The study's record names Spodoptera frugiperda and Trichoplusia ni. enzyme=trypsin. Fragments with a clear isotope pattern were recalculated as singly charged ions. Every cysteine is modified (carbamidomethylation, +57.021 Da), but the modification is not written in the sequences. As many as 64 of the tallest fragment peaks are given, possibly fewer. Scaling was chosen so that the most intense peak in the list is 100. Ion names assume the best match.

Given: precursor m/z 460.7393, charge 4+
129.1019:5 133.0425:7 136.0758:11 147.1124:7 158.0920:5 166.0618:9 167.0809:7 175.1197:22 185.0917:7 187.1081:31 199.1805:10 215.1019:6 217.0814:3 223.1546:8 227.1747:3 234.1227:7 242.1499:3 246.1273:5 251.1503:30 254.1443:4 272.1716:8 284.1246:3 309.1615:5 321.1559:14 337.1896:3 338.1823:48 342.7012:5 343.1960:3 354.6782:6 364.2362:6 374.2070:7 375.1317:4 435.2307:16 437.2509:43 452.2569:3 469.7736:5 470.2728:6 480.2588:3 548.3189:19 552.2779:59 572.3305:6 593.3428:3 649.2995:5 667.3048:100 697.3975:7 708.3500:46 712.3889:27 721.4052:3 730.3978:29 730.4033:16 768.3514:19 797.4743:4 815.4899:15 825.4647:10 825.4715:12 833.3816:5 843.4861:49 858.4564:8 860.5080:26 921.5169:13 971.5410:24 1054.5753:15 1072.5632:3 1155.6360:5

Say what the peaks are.
175.1197: y1+
338.1823: y2+
437.2509: y3+
552.2779: y4+
667.3048: y5+
768.3514: y6+
251.1503: b2+
364.2362: b3+
572.3305: b5+
730.3978: b7+
843.4861: b8+
971.5410: b9+
158.0920: y1-NH3+
321.1559: y2-NH3+
649.2995: y5-H2O+
712.3889: b7-H2O+
825.4715: b8-H2O+
1054.5753: b10-H2O+
1155.6360: b11-H2O+
223.1546: a2+
815.4899: a8+
187.1081: int DV-CO
215.1019: int DV
217.0814: int TD
242.1499: int LQ
343.1960: int TLQ
136.0758: Imm-Y

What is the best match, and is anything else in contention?
LHLAHGTLQTTDDVYR
Assignment confidence: 99%